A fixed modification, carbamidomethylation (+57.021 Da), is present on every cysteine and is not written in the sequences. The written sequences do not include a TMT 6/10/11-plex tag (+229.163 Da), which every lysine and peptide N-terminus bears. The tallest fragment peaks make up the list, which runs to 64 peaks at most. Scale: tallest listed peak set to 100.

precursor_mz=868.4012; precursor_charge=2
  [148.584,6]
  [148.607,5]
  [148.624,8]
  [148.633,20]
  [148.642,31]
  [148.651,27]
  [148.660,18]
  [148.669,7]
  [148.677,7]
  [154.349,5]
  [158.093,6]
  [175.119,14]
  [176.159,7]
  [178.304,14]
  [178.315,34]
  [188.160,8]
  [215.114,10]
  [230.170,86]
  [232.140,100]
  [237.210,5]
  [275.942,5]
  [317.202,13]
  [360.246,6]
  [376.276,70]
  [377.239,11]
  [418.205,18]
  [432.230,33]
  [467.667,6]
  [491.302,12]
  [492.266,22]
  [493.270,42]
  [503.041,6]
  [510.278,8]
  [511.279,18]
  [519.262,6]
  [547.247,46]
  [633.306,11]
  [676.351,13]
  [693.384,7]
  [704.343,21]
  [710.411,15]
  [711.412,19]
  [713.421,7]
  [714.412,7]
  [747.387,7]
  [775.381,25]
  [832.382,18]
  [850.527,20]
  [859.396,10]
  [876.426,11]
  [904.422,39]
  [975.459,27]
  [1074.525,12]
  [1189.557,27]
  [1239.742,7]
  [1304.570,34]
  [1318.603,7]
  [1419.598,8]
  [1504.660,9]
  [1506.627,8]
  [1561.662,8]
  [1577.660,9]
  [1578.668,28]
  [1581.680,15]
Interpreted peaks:
175.12,y1
232.14,y2
418.21,y4
547.25,y5
832.38,y8
1304.57,y14
1419.60,y15
317.20,b1
432.23,b2
519.26,b3
633.31,b5
704.34,b6
775.38,b7
904.42,b8
975.46,b9
1074.53,b10
1189.56,b11
1318.60,b12
1504.66,b14
158.09,y1-NH3
215.11,y2-NH3
676.35,a6
747.39,a7
876.43,a8
859.40,precursor-H2O++
230.17,whole tag
Hits:
1. SDSGGAAEAVDEAN[Deamidated]GR: 99%
Molecular formula: C65[13C]4H111N20[15N]O31
Mass error: +1.1 ppm
Explained intensity: 52%
Cleavages seen: 13 of 15
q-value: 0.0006
Order not shown by the fragments: A13-N14

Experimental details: Organism of origin: Arabidopsis thaliana. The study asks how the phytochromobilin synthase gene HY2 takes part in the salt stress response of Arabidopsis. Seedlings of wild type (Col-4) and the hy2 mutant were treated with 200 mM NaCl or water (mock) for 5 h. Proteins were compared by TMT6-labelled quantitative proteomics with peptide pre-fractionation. Proteolytic enzyme: trypsin. Spectra were recorded on Orbitrap Fusion Lumos using HCD fragmentation.